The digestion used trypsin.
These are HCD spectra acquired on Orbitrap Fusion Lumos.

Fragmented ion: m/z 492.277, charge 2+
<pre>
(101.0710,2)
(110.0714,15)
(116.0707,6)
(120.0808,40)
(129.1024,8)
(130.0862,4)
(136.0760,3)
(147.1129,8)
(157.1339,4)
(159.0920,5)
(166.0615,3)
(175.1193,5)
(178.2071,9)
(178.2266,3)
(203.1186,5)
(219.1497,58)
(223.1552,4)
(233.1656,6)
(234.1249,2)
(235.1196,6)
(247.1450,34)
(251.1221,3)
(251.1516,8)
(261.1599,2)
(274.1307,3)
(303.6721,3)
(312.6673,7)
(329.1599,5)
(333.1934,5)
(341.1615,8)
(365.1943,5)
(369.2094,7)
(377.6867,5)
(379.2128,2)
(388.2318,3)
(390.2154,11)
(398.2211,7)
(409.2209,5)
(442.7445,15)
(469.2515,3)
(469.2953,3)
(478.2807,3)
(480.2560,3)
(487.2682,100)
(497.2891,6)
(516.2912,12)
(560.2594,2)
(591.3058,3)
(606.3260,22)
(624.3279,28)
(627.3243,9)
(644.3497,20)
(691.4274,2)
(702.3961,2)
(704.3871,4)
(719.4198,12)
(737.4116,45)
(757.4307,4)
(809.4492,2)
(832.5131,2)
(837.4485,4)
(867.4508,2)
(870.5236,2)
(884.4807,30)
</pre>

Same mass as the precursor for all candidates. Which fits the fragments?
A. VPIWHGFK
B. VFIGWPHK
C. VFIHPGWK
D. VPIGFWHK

Answer: C (VFIHPGWK).

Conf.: 99%
Identified fragments:
| m/z | ion |
|---|---|
| 110.0714 | immonium H |
| 120.0808 | immonium F |
| 129.1024 | y1-H2O |
| 130.0862 | y1-NH3 |
| 147.1129 | y1 |
| 159.0920 | immonium W |
| 219.1497 | a2 |
| 223.1552 | int(IH-CO) |
| 233.1656 | int(FI-CO) |
| 235.1196 | int(HP) |
| 247.1450 | b2 |
| 251.1516 | int(IH) |
| 261.1599 | int(FI) |
| 312.6673 | y5++ |
| 333.1934 | y2 |
| 341.1615 | int(PGW) |
| 369.2094 | y6++ |
| 390.2154 | y3 |
| 398.2211 | int(FIH) |
| 442.7445 | y7++ |
| 469.2953 | a4 |
| 487.2682 | y4 |
| 497.2891 | b4 |
| 624.3279 | y5 |
| 737.4116 | y6 |
| 809.4492 | a7 |
| 837.4485 | b7 |
| 867.4508 | y7-NH3 |
| 884.4807 | y7 |
Probable co-eluting peptide: VQHIQLLQQNVR, 3+, precursor 492.62. Ions: y1 175.1193, b3 365.1943, y3 388.2318, b4 478.2807, y4 516.2912, y5 644.3497, b6 719.4198, y6 757.4307, b7 832.5131, y7 870.5236